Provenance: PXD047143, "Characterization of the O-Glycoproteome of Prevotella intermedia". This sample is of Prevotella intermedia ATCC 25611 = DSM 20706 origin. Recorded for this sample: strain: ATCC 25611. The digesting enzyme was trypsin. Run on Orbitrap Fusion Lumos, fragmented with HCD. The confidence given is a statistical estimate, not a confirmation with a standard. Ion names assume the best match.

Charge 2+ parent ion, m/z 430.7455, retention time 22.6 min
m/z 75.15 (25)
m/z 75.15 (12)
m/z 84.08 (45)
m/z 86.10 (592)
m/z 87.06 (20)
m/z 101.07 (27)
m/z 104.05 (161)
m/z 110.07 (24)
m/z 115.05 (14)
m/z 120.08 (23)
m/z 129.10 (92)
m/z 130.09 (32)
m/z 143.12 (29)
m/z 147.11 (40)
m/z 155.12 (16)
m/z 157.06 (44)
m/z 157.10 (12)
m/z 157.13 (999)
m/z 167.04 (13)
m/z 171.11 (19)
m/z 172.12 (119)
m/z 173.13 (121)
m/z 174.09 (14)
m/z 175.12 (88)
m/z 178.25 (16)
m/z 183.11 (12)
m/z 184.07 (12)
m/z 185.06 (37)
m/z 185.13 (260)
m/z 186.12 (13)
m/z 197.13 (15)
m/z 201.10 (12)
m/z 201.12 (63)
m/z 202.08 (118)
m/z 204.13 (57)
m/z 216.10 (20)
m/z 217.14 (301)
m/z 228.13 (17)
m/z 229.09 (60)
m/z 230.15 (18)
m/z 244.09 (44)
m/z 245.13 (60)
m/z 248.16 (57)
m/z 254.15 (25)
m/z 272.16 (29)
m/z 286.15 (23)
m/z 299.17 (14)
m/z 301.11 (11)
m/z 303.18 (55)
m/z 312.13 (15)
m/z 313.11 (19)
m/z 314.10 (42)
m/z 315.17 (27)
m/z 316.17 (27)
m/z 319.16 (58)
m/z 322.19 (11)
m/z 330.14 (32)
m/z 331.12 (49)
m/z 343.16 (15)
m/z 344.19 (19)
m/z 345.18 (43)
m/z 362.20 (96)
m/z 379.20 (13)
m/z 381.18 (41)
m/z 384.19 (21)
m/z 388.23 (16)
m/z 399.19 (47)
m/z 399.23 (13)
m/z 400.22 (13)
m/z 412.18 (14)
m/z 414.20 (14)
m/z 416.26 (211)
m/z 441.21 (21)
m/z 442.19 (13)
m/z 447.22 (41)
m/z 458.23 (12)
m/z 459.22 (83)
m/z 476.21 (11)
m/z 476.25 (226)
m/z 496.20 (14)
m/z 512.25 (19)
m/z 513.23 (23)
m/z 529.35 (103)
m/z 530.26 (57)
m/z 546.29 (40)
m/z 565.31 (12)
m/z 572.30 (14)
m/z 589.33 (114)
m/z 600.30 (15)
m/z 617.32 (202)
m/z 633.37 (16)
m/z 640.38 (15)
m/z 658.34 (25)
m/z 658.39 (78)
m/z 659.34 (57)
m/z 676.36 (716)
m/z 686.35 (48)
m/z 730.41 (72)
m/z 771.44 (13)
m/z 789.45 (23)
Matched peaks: 147.11 (y_1 +K), 248.16 (y_2 +T), 362.20 (y_3 +N), 476.25 (y_4 +N), 589.33 (y_5 +L), 676.36 (y_6 +S), 789.45 (y_7 +L), 185.13 (b_2 +AL), 272.16 (b_3 +S), 129.10 (y_1-H2O), 130.09 (y_1-NH3), 230.15 (y_2-H2O), 344.19 (y_3-H2O), 345.18 (y_3-NH3), 458.23 (y_4-H2O), 459.22 (y_4-NH3), 572.30 (y_5-NH3), 659.34 (y_6-NH3), 771.44 (y_7-H2O), 254.15 (b_3-H2O), 157.13 (a_2), 173.13 (int LS-CO), 183.11 (int LS-H2O), 201.10 (int NN-CO), 201.12 (int LS), 216.10 (int NT), 228.13 (int LN), 229.09 (int NN), 312.13 (int NNT-H2O), 315.17 (int SLN), 330.14 (int NNT), 84.08 (imm(K-NH3)), 86.10 (imm(L/I)), 87.06 (imm(N))
Leading candidate: ALSLNNTK
Probability correct: 0.99
Modifications: none
Formula: C36H65N11O13
Calculated monoisotopic mass: 859.4763 Da
Explained intensity: 58%
Cleavages seen: 7 of 7
Neutral mass: 859.476 Da